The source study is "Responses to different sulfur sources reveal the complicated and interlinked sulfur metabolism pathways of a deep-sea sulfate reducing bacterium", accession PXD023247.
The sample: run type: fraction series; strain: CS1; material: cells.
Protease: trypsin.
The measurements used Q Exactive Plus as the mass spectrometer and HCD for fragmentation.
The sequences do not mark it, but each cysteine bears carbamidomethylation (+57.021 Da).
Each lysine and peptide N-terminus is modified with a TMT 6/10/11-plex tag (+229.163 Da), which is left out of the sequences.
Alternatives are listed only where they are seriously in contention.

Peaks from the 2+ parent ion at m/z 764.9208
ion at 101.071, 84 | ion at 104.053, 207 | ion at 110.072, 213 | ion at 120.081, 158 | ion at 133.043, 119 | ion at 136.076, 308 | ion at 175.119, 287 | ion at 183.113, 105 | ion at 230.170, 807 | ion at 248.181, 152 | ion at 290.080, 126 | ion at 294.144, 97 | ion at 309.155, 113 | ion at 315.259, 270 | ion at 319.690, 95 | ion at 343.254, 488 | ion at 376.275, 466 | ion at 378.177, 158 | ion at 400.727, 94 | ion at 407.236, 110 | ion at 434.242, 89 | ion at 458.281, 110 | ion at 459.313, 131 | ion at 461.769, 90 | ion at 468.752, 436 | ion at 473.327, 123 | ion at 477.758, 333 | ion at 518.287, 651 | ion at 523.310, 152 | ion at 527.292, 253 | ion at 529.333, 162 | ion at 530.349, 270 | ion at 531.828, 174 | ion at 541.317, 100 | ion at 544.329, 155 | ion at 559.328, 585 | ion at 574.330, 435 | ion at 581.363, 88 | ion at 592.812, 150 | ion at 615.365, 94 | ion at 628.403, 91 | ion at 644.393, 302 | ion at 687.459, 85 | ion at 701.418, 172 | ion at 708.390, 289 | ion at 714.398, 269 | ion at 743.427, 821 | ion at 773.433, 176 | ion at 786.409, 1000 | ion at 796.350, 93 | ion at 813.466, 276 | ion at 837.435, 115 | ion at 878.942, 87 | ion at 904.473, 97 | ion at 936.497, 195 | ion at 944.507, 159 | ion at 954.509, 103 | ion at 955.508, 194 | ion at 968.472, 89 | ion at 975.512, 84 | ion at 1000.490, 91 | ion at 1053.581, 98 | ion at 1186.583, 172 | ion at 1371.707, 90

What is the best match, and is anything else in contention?
IWVDPDQLASR
Match confidence: 99%

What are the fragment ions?
ion	m/z
y7	786.409
b4	743.427
whole tag	230.170
b1	343.254
y5	574.330
y1	175.119
a1	315.259
b6	955.508
y10	1186.583
b2	529.333
b3	628.403
Imm-Q	101.071

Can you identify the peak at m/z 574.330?
The identity of the m/z 574.330 peak is y5: the last 5 residues (QLASR), charge 1+.

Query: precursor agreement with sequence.
From the calculated m/z, 764.9197, an error of +1.4 ppm follows.